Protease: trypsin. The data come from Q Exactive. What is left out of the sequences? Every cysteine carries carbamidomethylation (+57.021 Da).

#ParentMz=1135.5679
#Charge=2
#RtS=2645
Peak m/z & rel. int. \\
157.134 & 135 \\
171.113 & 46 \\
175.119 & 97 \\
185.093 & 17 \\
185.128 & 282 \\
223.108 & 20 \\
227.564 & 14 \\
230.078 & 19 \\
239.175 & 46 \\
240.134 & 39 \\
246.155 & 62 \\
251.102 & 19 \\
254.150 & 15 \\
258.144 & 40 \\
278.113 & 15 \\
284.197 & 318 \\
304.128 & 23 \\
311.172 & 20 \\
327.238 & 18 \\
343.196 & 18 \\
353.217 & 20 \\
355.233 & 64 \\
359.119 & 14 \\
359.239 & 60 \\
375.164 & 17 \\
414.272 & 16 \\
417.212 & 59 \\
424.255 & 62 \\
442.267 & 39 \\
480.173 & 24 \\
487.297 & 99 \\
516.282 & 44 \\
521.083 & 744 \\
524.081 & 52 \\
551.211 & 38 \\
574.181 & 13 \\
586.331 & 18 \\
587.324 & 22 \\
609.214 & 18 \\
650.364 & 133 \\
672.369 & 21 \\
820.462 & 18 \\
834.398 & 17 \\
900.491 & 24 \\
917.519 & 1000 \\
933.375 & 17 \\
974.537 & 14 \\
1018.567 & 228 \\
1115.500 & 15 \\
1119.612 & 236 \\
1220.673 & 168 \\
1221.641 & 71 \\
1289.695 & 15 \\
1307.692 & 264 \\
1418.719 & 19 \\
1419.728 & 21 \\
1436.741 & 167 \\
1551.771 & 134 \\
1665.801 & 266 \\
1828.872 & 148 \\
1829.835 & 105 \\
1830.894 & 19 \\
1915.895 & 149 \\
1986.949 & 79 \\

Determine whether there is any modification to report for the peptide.
No, nothing to report.

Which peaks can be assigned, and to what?
mz,ion
175.119,y1 +R
246.155,y2 +A
359.239,y3 +L
487.297,y4 +Q
650.364,y5 +Y
820.462,y7 +GL
917.519,y8 +P
1018.567,y9 +T
1119.612,y10 +T
1220.673,y11 +T
1307.692,y12 +S
1436.741,y13 +E
1551.771,y14 +D
1665.801,y15 +N
1828.872,y16 +Y
1915.895,y17 +S
1986.949,y18 +A
185.128,b2 +AI
284.197,b3 +V
355.233,b4 +A
442.267,b5 +S
834.398,b8 +YND
900.491,y8-NH3
1289.695,y12-H2O
1418.719,y13-H2O
1419.728,y13-NH3
424.255,b5-H2O
587.324,b6-H2O
157.134,a2
327.238,a4
414.272,a5
171.113,VA internal
223.108,SY-CO internal
230.078,ND internal
240.134,VAS-H2O internal
251.102,SY internal
258.144,VAS internal
278.113,YN internal
359.119,NDE internal
480.173,SYND internal
672.369,PGLYQL internal

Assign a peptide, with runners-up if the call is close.
AIVASYNDESTTTPGLYQLAR [0.99]

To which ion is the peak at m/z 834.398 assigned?
m/z: 834.398 | Ion: b8 | Description: the first 8 residues (AIVASYND), charge 1+

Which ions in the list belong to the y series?
y1, y2, y3, y4, y5, y7, y8, y9, y10, y11, y12, y13, y14, y15, y16, y17 and y18.

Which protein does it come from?
Uncharacterized protein (MXAN_4685, Q1D3C2), residues 309 to 329.

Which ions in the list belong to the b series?
b2, b3, b4, b5 and b8.